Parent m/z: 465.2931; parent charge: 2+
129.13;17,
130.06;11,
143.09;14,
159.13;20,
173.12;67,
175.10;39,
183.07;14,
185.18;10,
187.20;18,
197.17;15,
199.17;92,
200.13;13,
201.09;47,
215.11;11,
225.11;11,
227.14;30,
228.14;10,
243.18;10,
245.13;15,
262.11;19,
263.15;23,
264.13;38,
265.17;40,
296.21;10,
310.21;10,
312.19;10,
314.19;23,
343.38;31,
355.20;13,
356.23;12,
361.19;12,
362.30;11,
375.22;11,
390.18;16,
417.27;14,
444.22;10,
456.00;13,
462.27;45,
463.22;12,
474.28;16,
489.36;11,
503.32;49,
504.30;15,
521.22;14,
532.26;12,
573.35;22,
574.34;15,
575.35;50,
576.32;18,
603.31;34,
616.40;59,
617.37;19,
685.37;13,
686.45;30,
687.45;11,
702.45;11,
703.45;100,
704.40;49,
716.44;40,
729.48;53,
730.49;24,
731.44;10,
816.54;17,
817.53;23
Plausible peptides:
1. LLKITQ[Deamidated]GR 99%
Chemical formula: C41H76N12O12 | Calculated monoisotopic mass: 928.5706 Da | Precursor error: +1.2 ppm | Precursor neutral mass: 928.572 Da | Order taken from the database: Q6-G7
Explained peaks:
y1: 175.10
a2: 199.17
y2-NH3: 215.11
b2: 227.14
b3: 355.20
y3: 361.19
y4-H2O: 444.22
y4: 462.27
y4 M+1: 463.22
y5: 575.35
y5 M+1: 576.32
y6: 703.45
y6 M+1: 704.40
y7: 816.54

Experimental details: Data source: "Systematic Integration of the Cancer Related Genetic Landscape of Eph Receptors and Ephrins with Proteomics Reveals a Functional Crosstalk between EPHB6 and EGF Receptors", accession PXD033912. This one is from Homo sapiens. The sample: strain: HEK293 Flp-In T-REx; material: cells; extract: streptavidin pulldown (BioID). Instrument = Orbitrap Fusion. The fragment scans are low resolution (about ±0.5 m/z).